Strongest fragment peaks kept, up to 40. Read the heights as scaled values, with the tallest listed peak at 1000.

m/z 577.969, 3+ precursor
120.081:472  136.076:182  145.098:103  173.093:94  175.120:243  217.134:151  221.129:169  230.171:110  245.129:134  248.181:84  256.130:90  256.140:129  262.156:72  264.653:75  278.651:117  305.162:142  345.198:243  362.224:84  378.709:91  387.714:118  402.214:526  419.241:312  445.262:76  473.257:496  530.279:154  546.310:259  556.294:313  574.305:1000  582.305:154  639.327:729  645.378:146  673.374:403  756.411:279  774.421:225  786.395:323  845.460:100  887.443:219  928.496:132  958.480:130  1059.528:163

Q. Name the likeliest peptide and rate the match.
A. [+229.1629]-N[+0.9840]QTVTATFGYPFR (near certain)

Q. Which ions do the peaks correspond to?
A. 120.08 immonium F | 136.08 immonium Y | 145.10 TA-CO internal | 173.09 TA internal | 175.12 y1+ | 217.13 PF-CO internal | 230.17 whole tag | 245.13 PF internal | 305.16 y2-NH3+ | 345.20 b1+ | 402.21 y3-NH3+ | 419.24 y3+ | 445.26 a2+ | 473.26 b2+ | 546.31 a3+ | 556.29 b3-H2O+ | 574.31 b3+ | 582.31 y4+ | 639.33 y5+ | 645.38 a4+ | 673.37 b4+ | 756.41 b5-H2O+ | 774.42 b5+ | 786.40 y6+ | 845.46 b6+ | 887.44 y7+ | 928.50 b7-H2O+ | 958.48 y8+ | 1059.53 y9+

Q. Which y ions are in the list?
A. y1, y3, y4, y5, y6, y7, y8 and y9.